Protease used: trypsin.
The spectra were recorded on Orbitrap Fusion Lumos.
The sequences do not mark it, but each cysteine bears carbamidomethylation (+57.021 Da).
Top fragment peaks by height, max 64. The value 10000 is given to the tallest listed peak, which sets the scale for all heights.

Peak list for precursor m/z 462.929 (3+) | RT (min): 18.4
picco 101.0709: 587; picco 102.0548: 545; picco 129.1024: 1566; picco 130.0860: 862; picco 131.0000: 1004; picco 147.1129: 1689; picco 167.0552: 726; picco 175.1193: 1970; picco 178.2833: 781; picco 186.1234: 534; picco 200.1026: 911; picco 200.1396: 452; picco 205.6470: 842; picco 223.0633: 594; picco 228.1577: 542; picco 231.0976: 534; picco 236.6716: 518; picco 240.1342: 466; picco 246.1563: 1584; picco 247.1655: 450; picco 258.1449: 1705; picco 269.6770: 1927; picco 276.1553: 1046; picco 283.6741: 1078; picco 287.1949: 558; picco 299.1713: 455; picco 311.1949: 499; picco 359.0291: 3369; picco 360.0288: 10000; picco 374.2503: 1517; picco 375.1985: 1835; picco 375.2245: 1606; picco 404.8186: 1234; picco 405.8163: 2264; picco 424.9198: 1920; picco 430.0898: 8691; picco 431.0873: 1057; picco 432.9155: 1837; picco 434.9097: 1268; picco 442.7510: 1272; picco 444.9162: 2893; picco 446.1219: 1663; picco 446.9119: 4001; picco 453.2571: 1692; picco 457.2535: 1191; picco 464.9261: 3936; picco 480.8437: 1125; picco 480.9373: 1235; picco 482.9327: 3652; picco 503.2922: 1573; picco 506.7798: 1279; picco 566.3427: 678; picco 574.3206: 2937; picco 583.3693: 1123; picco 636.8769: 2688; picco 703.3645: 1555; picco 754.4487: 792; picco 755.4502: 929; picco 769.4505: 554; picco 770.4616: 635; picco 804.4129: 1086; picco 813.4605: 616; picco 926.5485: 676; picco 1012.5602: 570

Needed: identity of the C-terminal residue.
Lysine [K].

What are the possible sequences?
KRGLQTEAQVEK
Certainty: 99%
Alternative assignments: none in contention

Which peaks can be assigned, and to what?
| m/z | ion |
|---|---|
| 101.07 | Imm-Q |
| 102.05 | Imm-E |
| 129.10 | y1-H2O+ |
| 130.09 | y1-NH3+ |
| 147.11 | y1+ |
| 228.16 | b4++ |
| 258.14 | y2-H2O+ |
| 276.16 | y2+ |
| 283.67 | b5-NH3++ |
| 299.17 | int GLQ |
| 375.22 | y3+ |
| 442.75 | b8++ |
| 457.25 | precursor-NH3+++ |
| 506.78 | b9++ |
| 566.34 | b5-NH3+ |
| 574.32 | y5+ |
| 583.37 | b5+ |
| 703.36 | y6+ |
| 804.41 | y7+ |
| 813.46 | b7+ |
| 1012.56 | b9+ |

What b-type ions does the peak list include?
b4, b5, b7, b8 and b9.

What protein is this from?
CTTNBP2 N-terminal-like protein (CTTNBP2NL, Q9P2B4), residues 226 to 237.

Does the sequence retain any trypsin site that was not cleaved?
2, C-terminal to K1 and R2.